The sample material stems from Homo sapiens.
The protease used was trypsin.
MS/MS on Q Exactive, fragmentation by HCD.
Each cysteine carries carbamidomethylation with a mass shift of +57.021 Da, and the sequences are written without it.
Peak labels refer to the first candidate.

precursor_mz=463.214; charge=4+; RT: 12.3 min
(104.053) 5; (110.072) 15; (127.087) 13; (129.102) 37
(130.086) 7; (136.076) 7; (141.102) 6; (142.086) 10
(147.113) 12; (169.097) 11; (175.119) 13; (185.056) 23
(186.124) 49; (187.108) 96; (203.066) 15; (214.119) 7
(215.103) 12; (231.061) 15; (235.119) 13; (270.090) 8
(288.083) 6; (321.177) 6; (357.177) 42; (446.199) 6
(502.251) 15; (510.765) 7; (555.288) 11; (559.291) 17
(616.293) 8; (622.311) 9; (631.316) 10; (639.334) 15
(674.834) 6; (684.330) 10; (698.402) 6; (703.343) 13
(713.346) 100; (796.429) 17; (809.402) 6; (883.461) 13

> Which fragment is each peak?
110.07 is H immonium, 129.10 is y1-H2O, 130.09 is y1-NH3, 147.11 is y1, 187.11 is a2, 215.10 is b2, 288.08 is internal-DDG, 321.18 is y3, 502.25 is y9-NH3^2, 510.77 is y9^2, 559.29 is y10^2, 622.31 is y12-H2O^2, 631.32 is y12^2, 674.83 is y13^2, 703.34 is y14^2, 796.43 is y7, 883.46 is y8

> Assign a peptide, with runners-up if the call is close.
* DVDDGSGSPHSPHQLSSK, probability 99%

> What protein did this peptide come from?
Serine/threonine-protein kinase WNK1 (WNK1, Q9H4A3), residues 2022 to 2039.

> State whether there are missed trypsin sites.
No missed sites.

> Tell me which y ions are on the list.
y1, y3, y7, y8, y9, y10, y12, y13 and y14.

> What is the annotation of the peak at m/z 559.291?
Assignment for m/z 559.291: y10^2, i.e. the last 10 residues (PHSPHQLSSK), charge 2+.